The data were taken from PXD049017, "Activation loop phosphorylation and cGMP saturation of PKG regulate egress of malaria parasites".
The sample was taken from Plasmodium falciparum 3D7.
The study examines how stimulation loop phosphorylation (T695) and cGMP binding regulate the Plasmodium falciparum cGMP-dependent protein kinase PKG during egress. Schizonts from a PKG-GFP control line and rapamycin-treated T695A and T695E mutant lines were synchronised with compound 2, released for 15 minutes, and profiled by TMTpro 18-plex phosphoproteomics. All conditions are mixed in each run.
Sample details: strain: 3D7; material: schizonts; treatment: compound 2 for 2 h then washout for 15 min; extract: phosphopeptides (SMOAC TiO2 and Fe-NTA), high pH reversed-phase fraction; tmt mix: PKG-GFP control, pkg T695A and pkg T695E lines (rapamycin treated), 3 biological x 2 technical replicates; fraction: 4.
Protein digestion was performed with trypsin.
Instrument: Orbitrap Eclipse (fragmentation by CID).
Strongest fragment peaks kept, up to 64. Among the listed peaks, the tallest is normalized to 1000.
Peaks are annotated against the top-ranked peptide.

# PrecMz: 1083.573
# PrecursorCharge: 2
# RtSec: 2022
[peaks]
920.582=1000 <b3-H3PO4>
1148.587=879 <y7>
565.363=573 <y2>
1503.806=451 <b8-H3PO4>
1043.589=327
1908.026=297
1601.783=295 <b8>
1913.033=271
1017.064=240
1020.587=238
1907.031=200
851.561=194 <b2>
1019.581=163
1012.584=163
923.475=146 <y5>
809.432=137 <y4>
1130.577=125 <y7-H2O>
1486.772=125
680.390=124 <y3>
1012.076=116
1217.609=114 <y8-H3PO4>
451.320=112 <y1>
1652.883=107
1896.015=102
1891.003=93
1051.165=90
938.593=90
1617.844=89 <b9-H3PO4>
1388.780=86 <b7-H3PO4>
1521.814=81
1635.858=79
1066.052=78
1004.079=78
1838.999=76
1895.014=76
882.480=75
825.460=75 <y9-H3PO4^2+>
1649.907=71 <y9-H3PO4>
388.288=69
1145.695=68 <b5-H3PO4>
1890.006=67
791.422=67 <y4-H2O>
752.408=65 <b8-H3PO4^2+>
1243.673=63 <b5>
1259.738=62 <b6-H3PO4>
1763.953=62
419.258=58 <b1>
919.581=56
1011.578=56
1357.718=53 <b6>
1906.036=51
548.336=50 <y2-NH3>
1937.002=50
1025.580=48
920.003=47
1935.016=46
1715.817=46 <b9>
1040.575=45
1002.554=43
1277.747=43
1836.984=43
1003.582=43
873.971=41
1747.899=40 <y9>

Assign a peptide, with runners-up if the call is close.
[+304.2071]-NK[+304.2071]S[+79.9663]PQNEDNK[+304.2071] 99%

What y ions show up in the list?
y1, y2, y3, y4, y5, y7 and y9.

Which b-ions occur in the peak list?
b1, b2, b5, b6, b8 and b9.

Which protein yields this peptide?
histone acetyltransferase (PF3D7_0823300, Q8IB67), residues 917 to 926.